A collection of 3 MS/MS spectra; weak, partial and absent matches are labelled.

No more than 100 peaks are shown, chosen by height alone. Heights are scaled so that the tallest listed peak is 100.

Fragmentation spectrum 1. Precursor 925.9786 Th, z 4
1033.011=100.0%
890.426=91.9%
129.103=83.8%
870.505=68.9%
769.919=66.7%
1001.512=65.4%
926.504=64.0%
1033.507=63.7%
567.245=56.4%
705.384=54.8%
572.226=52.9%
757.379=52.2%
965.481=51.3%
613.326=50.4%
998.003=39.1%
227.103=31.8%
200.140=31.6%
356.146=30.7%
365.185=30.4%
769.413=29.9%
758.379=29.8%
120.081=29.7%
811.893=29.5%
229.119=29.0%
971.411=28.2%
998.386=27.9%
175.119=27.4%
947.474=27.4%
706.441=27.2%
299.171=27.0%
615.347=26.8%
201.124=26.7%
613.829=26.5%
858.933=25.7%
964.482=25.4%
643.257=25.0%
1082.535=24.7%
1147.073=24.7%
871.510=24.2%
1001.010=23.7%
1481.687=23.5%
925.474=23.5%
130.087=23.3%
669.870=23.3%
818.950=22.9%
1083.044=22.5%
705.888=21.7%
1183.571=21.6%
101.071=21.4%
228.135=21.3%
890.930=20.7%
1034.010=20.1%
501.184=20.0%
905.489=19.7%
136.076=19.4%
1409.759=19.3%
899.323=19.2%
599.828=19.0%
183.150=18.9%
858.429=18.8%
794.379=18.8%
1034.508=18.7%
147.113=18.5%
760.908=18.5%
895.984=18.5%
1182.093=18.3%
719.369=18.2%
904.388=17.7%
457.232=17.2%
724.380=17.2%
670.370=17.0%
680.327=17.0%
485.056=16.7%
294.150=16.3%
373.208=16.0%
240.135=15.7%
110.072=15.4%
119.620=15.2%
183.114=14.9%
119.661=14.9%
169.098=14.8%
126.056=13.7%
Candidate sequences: {"KQSKPVTTPEEIAQVATISAN(+0.98)GDKEIGNIISDAM(+15.99)K": "moderate"}
Fragment assignments:
147.113  y1
294.150  y2
365.185  y3
567.245  y5
680.327  y6
964.482  y9
890.426  y17++
1033.011  y20++
1082.535  y21++
1182.093  y23++
870.505  b8
613.326  b11++
669.870  b12++
1409.759  b13
705.384  b13++
769.413  b14++
818.950  b15++
129.103  y1-H2O
130.087  y1-NH3
858.429  y17-CH4SO++
1001.010  y20-CH4SO++
240.135  b2-NH3
120.081  b2-H2O++
228.135  b4-NH3++
760.908  b14-NH3++
895.984  b17-H2O++
299.171  AQV internal
356.146  PEE internal
373.208  ATIS internal
101.071  imm. Q
613.829  b11++ M+1
670.370  b12++ M+1
705.888  b13++ M+1
858.933  y17-CH4SO++ M+1
871.510  b8 M+1
890.930  y17++ M+1
1033.507  y20++ M+1
1034.010  y20++ M+2
1034.508  y20++ M+3
1083.044  y21++ M+1

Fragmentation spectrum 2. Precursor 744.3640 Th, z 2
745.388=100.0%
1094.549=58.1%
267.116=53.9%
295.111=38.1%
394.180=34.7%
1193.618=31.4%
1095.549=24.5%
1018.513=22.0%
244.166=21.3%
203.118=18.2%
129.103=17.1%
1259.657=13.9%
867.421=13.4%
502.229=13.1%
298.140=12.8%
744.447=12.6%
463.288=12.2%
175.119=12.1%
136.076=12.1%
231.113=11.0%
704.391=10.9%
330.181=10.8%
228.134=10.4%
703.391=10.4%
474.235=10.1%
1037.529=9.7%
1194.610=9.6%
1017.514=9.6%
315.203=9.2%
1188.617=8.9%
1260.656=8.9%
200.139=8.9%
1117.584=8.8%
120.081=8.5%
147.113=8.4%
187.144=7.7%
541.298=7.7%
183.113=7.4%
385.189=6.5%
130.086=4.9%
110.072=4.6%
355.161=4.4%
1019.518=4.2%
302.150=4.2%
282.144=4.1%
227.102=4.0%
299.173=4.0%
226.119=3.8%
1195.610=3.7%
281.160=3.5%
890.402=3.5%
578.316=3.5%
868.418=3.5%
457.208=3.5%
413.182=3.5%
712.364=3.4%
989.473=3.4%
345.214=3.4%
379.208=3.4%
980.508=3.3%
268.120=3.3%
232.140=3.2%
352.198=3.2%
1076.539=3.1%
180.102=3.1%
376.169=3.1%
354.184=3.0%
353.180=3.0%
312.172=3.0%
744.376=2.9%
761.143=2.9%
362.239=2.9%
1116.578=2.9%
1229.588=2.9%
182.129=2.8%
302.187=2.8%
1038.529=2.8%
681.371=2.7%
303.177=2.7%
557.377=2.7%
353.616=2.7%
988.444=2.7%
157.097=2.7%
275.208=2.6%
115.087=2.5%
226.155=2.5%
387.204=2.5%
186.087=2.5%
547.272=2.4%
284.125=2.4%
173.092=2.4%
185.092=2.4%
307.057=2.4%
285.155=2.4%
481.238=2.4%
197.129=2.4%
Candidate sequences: {"M(+15.99)FVGGLSW(+15.99)DTSKK": "moderate"}
Fragment assignments:
147.113  y1
275.208  y2
362.239  y3
463.288  y4
578.316  y5
867.421  y7
980.508  y8
1037.529  y9
1094.549  y10
1193.618  y11
295.111  b2
394.180  b3
129.103  y1-H2O
130.086  y1-NH3
345.214  y3-NH3
1076.539  y10-H2O
231.113  b2-CH4SO
330.181  b3-CH4SO
376.169  b3-H2O
387.204  b4-CH4SO
267.116  a2
712.364  precursor-CH4SO++
157.097  VG internal
228.134  GGL internal
120.081  imm. F
268.120  a2 M+1
868.418  y7 M+1
1038.529  y9 M+1
1095.549  y10 M+1

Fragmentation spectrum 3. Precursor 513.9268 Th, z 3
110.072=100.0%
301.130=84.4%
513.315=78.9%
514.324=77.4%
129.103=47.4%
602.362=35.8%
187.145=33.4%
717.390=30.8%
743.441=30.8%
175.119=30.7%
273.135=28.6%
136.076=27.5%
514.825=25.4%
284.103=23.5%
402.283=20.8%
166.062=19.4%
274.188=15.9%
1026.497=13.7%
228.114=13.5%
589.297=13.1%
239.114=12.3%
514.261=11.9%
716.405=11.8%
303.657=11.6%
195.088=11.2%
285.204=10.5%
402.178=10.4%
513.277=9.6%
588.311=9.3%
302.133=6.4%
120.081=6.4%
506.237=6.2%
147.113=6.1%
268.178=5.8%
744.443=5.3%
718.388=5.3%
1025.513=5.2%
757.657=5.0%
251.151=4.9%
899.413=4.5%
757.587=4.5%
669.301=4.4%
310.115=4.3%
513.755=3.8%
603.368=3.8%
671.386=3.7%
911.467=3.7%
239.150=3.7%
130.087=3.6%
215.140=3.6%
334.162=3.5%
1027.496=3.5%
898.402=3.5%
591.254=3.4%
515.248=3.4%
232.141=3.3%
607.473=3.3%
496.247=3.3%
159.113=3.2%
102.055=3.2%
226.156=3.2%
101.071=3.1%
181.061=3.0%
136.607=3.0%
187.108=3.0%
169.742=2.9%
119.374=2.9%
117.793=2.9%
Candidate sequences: {"YHTINGHN(+0.98)AEVRK": "high", "YHTIN(+0.98)GHNAEVRK": "very low"}
Fragment assignments for the first candidate:
147.113  y1
402.283  y3
602.362  y5
717.390  y6
911.467  y8
1025.513  y9
301.130  b2
402.178  b3
129.103  y1-H2O
130.087  y1-NH3
285.204  y2-H2O
513.315  y4-H2O
669.301  b6-NH3
273.135  a2
187.145  TI-CO internal
195.088  GH internal
215.140  TI internal
239.114  HT internal
310.115  GHN(+0.98) internal
102.055  imm. E
110.072  imm. H
136.076  imm. Y
302.133  b2 M+1
603.368  y5 M+1
718.388  y6 M+1

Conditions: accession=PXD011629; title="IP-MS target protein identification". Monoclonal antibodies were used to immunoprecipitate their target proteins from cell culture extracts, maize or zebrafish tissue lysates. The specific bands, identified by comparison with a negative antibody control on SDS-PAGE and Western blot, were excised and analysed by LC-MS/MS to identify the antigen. Digest: trypsin. The experiment used HCD for fragmentation.